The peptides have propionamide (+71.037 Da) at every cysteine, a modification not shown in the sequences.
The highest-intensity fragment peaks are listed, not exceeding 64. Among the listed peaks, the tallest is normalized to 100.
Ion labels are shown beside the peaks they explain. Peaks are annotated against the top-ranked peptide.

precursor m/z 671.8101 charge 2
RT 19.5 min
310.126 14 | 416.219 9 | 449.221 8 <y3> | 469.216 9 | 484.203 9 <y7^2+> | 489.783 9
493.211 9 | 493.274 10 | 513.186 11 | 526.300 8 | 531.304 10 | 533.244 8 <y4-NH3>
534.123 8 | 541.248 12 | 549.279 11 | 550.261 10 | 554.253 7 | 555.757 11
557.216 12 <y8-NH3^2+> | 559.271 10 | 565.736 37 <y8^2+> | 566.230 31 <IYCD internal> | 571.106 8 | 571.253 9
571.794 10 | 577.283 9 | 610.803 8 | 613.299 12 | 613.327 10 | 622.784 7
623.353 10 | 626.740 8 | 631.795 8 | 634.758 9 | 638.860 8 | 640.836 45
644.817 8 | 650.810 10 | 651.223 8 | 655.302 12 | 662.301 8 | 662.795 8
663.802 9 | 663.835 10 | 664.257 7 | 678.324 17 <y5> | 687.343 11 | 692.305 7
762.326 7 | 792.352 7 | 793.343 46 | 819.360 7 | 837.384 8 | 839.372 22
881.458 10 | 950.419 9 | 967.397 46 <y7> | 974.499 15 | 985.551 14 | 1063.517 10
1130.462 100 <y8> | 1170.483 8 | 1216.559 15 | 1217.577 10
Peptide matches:
1) VIYCDQTCQK | confident
Mods: only the fixed ones
Calculated monoisotopic mass: 1341.6057 Da
Matched intensity: 31%
Bonds covered: 4 of 9
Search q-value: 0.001
Cleavage: one end was not made by the enzyme

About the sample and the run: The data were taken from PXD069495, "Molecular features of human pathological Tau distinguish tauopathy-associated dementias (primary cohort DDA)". Sample organism: Homo sapiens. The sample: material: cerebral cortex; clinical group: chronic traumatic encephalopathy; extract: sarkosyl-insoluble fraction. Digestion protease: trypsin. The spectra were recorded on timsTOF Pro.